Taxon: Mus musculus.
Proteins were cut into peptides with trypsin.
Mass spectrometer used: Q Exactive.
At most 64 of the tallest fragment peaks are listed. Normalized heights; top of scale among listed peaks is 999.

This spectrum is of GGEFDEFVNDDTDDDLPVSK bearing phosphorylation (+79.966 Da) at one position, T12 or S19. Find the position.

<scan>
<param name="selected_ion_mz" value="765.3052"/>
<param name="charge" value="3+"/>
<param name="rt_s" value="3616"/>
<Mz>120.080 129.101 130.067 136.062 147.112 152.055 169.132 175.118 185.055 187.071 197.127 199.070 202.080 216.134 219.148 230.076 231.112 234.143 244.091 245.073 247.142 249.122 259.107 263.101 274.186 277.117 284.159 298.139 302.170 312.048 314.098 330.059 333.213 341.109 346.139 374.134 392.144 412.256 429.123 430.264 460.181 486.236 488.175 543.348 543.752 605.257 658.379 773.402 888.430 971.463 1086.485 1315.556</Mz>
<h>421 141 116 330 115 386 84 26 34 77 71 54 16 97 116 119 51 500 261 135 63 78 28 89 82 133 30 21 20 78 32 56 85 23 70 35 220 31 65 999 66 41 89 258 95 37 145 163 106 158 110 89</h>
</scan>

Modified at T12: GGEFDEFVNDDT[Phospho]DDDLPVSK. The assignment to T12 agrees with y2 at 234.143, y4 at 430.264 and y5 at 543.348, while the assignment to S19 does not.

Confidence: very high
Labelled peaks: 147.112 y1 +K; 234.143 y2 +S; 333.213 y3 +V; 430.264 y4 +P; 543.348 y5 +L; 658.379 y6 +D; 773.402 y7 +D; 888.430 y8 +D; 244.091 b3 +GGE; 129.101 y1-H2O; 216.134 y2-H2O; 412.256 y4-H2O; 971.463 y9-H3PO4; 486.236 y9-H3PO4++; 1086.485 y10-H3PO4; 543.752 y10-H3PO4++; 1315.556 y12-H3PO4; 488.175 b5-H2O; 169.132 int(PV-CO); 187.071 int(GE); 197.127 int(PV); 202.080 int(ND-CO); 219.148 int(FV-CO); 230.076 int(ND); 247.142 int(FV); 249.122 int(EF-CO); 259.107 int(EF-H2O); 263.101 int(FD); 277.117 int(EF); 284.159 int(PVS); 374.134 int(EFD-H2O); 392.144 int(EFD); 120.080 imm F